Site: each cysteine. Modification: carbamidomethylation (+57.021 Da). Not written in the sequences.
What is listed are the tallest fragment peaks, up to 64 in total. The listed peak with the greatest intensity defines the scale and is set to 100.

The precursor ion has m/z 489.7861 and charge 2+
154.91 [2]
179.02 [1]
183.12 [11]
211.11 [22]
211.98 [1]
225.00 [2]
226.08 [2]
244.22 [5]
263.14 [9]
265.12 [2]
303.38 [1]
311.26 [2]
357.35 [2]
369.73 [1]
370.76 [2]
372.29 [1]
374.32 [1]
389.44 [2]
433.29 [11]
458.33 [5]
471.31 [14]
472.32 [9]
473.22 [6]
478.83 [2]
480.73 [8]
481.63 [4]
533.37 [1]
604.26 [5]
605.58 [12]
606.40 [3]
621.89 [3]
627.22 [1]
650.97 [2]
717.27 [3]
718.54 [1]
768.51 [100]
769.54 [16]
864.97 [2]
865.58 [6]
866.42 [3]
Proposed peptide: not identified
Neutral mass: 977.558 Da

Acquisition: The sample was sourced from Homo sapiens. The study asks how the paralogous pseudokinases NRBP1 and NRBP2 regulate LINE1 retrotransposition. Endogenous NRBP1/2 was immunoprecipitated from MCF-7 cells with an antibody recognising both proteins and compared with a normal rabbit IgG control, in three replicates, to define the interactome. Experimental condition: strain: MCF-7; material: cells; extract: immunoprecipitate, in-gel trypsin digest. Digestion: trypsin. MS2 resolution: low (0.5 m/z tolerance).